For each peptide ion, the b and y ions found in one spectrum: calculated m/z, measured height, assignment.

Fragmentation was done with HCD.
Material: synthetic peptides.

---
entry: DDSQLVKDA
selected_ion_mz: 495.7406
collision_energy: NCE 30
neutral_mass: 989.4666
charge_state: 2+
mz_array: [205.082,231.061,318.093,333.177,380.714,432.245,446.152,545.329,559.236,658.304,673.388,760.420,901.426]
intensity_array: [30.0,63.0,13.0,100.0,5.0,47.0,21.0,49.0,20.0,4.0,10.0,25.0,8.0]
ann: ["y2","b2","b3","y3","y7^2+","y4","b4","y5","b5","b6","y6","y7","b8"]

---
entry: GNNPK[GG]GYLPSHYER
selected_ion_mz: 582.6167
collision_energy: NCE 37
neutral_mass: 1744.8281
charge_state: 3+
mz_array: [172.072,175.119,286.115,302.646,304.162,346.162,383.167,394.688,451.230,467.225,561.272,604.284,682.341,691.316,730.868,788.369,845.390,901.453,1064.516,1121.537,1363.675]
intensity_array: [22.0,14.0,5.0,15.0,5.0,4.0,1.0,26.0,4.0,24.0,7.0,21.0,5.0,30.0,14.0,100.0,2.0,13.0,5.0,27.0,3.0]
ann: ["b2","y1","b3","y4^2+","y2","y5^2+","b4","y6^2+","y7^2+","y3","y9^2+","y4","y10^2+","y5","y11^2+","y6","b7","y7","y8","y9","y10"]

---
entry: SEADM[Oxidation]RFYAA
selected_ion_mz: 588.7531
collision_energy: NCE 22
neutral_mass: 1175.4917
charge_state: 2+
mz_array: [161.092,217.082,288.119,324.155,403.146,427.179,471.224,480.716,508.711,544.229,545.237,550.181,627.325,706.282,774.360,853.351,889.387,960.424,1016.414,1087.451]
intensity_array: [46.0,55.0,14.0,12.0,6.0,11.0,2.0,21.0,62.0,100.0,3.0,2.0,6.0,6.0,11.0,26.0,23.0,64.0,57.0,4.0]
ann: ["y2","b2","b3","y3","b4","b7^2+","y4","y8^2+","b8^2+","b9^2+","y9^2+","b5","y5","b6","y6","b7","y7","y8","b8","b9"]

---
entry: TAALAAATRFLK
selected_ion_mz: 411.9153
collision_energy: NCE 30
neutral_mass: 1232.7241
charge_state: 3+
mz_array: [147.113,173.092,244.129,260.197,368.229,403.748,407.265,439.266,495.808,531.327,563.366,566.846,664.414,735.451,806.488,877.525,990.609]
intensity_array: [38.0,90.0,25.0,10.0,8.0,28.0,4.0,74.0,44.0,55.0,4.0,16.0,27.0,64.0,79.0,100.0,5.0]
ann: ["y1","b2","b3","y2","y6^2+","y7^2+","y3","y8^2+","y9^2+","y10^2+","y4","y11^2+","y5","y6","y7","y8","y9"]

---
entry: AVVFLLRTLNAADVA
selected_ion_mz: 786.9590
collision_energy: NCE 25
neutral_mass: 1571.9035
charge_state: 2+
mz_array: [171.113,189.123,270.181,304.150,375.187,417.250,446.225,530.334,560.267,564.350,599.869,635.388,643.418,692.901,799.519,900.567,930.500,1013.651,1043.584,1127.693,1156.668,1198.731,1269.768,1303.737,1384.795]
intensity_array: [33.0,61.0,38.0,14.0,15.0,19.0,9.0,31.0,18.0,31.0,66.0,17.0,18.0,47.0,33.0,13.0,17.0,100.0,23.0,43.0,12.0,36.0,58.0,11.0,96.0]
ann: ["b2","y2","b3","y3","y4","b4","y5","b5","y6","b10^2+","b11^2+","b12^2+","b6","b13^2+","b7","b8","y9","b9","y10","b10","y11","b11","b12","y12","b13"]

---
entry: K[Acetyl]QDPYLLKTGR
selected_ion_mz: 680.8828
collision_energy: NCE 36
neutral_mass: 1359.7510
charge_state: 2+
mz_array: [175.119,232.140,299.171,333.188,414.198,425.761,461.283,474.287,574.367,687.451,850.515,947.567,1062.594,1190.653]
intensity_array: [6.0,2.0,18.0,10.0,21.0,1.0,14.0,10.0,21.0,14.0,7.0,100.0,27.0,6.0]
ann: ["y1","y2","b2","y3","b3","y7^2+","y4","y8^2+","y5","y6","y7","y8","y9","y10"]

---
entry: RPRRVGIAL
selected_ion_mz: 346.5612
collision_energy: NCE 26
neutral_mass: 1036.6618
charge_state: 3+
mz_array: [132.102,203.139,254.161,283.685,333.220,361.730,410.262,418.272,441.288,453.791]
intensity_array: [100.0,43.4,3.8,13.2,7.6,30.2,71.7,34.0,11.3,79.2]
ann: ["y1","y2","b2","b4^2+","b5^2+","b6^2+","b3","b7^2+","y8^2+","b8^2+"]

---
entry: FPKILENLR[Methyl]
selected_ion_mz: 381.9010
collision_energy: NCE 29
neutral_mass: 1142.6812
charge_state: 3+
mz_array: [189.135,245.128,273.156,302.219,416.262,450.287,486.307,498.814,545.304,599.392,658.388,728.434,771.472,899.567]
intensity_array: [38.0,4.0,1.0,29.0,55.0,28.0,16.0,41.0,45.0,5.0,73.0,3.0,100.0,15.0]
ann: ["y1","b2","y4^2+","y2","y3","y7^2+","b4","y8^2+","y4","b5","y5","b6","y6","y7"]

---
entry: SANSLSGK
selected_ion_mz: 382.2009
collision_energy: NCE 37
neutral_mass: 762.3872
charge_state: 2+
mz_array: [147.113,159.076,204.134,273.119,291.166,404.250,491.282,605.325,676.362]
intensity_array: [41.0,32.0,46.0,6.0,100.0,13.0,15.0,20.0,2.0]
ann: ["y1","b2","y2","b3","y3","y4","y5","y6","y7"]